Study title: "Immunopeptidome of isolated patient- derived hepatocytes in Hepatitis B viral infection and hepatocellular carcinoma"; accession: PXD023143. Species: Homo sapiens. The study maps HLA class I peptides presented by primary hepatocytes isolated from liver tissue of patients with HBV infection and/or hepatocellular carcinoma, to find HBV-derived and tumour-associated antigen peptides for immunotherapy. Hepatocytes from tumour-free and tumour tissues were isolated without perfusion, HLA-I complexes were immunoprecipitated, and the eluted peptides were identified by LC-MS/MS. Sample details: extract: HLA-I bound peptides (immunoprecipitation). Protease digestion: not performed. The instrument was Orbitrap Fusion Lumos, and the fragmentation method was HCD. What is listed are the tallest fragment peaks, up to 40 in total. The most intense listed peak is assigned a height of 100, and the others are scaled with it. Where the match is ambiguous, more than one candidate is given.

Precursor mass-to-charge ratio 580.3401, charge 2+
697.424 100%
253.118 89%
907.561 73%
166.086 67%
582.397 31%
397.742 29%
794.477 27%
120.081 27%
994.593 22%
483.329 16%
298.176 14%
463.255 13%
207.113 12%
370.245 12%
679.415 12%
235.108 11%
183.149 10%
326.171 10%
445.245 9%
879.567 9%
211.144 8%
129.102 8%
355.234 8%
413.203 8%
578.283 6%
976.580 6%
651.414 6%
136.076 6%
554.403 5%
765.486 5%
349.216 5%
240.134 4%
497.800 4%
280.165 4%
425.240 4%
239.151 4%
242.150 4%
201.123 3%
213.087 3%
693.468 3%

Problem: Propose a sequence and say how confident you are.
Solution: {"KQIIVDPLSF": "99%"}

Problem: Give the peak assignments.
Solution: 120.081 -> immonium F, 166.086 -> y1, 183.149 -> int(PL-CO), 201.123 -> int(LS), 211.144 -> int(PL), 213.087 -> int(DP), 235.108 -> y2-H2O, 239.151 -> b2-H2O, 240.134 -> b2-NH3, 242.150 -> int(QI), 253.118 -> y2, 280.165 -> int(PLS-H2O), 298.176 -> int(PLS), 326.171 -> int(DPL), 349.216 -> b6^2, 355.234 -> int(QII), 370.245 -> b3, 397.742 -> b7^2, 413.203 -> int(DPLS), 425.240 -> int(IVDP), 445.245 -> y4-H2O, 463.255 -> y4, 483.329 -> b4, 497.800 -> b9^2, 554.403 -> a5, 578.283 -> y5, 582.397 -> b5, 679.415 -> b6-H2O, 697.424 -> b6, 794.477 -> b7, 879.567 -> a8, 907.561 -> b8, 976.580 -> b9-H2O, 994.593 -> b9